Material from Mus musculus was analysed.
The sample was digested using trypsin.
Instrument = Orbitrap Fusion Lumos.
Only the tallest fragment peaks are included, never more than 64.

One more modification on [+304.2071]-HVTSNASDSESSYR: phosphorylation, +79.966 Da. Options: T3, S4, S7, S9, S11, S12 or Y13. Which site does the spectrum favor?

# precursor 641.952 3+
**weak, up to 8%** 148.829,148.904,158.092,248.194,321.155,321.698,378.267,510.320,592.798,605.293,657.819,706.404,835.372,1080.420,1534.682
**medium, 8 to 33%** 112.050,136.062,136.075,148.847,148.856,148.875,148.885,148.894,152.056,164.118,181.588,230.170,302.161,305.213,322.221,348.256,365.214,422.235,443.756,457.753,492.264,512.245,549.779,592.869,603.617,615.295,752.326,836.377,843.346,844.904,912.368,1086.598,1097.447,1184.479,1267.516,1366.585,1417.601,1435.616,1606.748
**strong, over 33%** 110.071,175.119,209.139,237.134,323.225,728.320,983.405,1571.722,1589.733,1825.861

Site: S7. Peptide: [+304.2071]-HVTSNAS[+79.9663]DSESSYR. The modification must be on S7, not on S9, to fit y6 at 728.320 and y7 at 843.346. b4++ at 365.214, b5++ at 422.235 and b6++ at 457.753: consistent with S7, not with S4. S7 accounts for b4++ at 365.214, b5++ at 422.235 and b6++ at 457.753, which T3 cannot do.

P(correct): 0.99
Labelled peaks: immonium H (110.071), y6 (728.320), y9-H3PO4 (983.405), y1 (175.119), y4 (512.245), y11-H3PO4 (1184.479), y8-H3PO4 (912.368), y7 (843.346), b5++ (422.235), y10-H3PO4 (1097.447), b8-H3PO4++ (549.779), b7-H3PO4++ (492.264), b4++ (365.214), b6++ (457.753), immonium Y (136.075), tag ion (305.213), y1-NH3 (158.092), b3++ (321.698), y2-NH3 (321.155), b10-H3PO4++ (657.819)